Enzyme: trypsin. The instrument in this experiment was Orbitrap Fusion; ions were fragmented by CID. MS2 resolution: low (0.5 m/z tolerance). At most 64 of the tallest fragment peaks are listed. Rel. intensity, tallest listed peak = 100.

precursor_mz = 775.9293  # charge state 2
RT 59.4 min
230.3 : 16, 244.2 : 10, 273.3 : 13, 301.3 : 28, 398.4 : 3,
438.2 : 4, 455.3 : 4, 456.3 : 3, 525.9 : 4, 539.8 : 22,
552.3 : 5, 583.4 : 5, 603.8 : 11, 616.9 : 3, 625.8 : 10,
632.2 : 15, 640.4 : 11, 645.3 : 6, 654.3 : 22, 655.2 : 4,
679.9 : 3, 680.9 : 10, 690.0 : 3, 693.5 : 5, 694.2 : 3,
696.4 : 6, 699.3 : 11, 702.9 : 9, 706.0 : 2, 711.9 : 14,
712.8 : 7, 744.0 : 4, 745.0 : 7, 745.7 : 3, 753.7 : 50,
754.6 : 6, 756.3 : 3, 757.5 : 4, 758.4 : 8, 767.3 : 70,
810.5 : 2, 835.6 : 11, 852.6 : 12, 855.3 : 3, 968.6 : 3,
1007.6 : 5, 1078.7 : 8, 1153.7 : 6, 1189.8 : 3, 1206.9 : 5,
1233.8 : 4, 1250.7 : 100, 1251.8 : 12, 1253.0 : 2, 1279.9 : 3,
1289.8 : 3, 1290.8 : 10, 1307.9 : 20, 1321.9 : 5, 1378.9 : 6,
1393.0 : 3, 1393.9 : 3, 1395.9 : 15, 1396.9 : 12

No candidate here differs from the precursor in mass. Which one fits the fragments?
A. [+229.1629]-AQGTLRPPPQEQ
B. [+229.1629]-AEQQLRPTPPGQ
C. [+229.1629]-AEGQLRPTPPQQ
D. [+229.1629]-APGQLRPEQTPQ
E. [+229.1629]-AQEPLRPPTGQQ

It's D: [+229.1629]-APGQLRPEQTPQ. Tally of matched b and y ions: 5 for A, 6 for B, 4 for C, 20 for D and 5 for E.

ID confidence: 0.99
Peak assignments: 244.2 [y2], 699.3 [y6], 968.6 [y8], 1153.7 [y10], 1250.7 [y11], 625.8 [y11++], 301.3 [b1], 398.4 [b2], 583.4 [b4], 696.4 [b5], 852.6 [b6], 1078.7 [b8], 1206.9 [b9], 1307.9 [b10], 702.9 [b11++], 835.6 [b6-NH3], 1189.8 [b9-NH3], 1289.8 [b10-H2O], 1290.8 [b10-NH3], 273.3 [a1], 1279.9 [a10], 539.8 [y9-H2O++ or b8++], 767.3 [precursor-H2O++], 1251.8 [y11 iso1]